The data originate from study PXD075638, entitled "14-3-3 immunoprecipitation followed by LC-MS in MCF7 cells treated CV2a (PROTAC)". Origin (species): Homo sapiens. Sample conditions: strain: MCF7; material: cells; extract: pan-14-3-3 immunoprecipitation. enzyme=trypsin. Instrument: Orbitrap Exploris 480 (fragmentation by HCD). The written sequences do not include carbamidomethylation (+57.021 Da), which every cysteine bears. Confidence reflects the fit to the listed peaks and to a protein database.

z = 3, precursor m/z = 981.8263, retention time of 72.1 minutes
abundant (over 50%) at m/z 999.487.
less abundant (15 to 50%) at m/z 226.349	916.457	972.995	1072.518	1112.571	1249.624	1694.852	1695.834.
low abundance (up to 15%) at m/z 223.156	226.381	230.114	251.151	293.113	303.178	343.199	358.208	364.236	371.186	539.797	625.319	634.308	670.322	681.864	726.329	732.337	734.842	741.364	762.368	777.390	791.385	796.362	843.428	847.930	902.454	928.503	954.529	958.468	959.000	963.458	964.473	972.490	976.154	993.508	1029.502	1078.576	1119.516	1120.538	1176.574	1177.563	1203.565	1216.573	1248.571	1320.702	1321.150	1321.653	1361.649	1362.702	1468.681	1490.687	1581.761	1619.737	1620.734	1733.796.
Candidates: unknown